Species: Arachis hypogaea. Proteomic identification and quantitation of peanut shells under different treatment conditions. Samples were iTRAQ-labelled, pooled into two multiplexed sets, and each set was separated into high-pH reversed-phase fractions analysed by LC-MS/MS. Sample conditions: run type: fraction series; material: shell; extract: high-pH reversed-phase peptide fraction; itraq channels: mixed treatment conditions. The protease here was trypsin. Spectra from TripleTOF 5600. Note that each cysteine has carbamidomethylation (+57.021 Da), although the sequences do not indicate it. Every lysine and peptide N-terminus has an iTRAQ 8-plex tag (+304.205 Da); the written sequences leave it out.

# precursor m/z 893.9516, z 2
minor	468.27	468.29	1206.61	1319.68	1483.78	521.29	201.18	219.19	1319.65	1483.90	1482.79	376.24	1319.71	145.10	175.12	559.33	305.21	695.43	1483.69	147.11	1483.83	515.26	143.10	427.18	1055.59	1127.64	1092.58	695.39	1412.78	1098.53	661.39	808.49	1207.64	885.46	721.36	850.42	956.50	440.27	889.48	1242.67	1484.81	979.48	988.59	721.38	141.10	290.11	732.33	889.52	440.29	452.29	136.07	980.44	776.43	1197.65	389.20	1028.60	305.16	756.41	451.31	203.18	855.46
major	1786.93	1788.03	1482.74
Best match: YINIEEAEAQFR (prob. 90%)
Modifications: only the fixed ones | Molecular formula: C73[13C]7H123N20[15N]O25 | Theoretical neutral mass: 1785.9204 Da | Precursor error: -17.8 ppm | Intensity explained: 43% | Cleavages seen: 6 of 11 | Measured neutral mass: 1785.889 Da | Residues the ladder does not order: I2-N3, A7-E8, A9-R12
Annotation: {"305.16": "y2-NH3", "468.27": "b1", "521.29": "y4", "695.39": "b3", "721.36": "y6", "808.49": "b4", "850.42": "y7", "885.46": "precursor-NH3^2", "1319.65": "y11", "1319.68": "b9-H2O", "1786.93": "precursor"}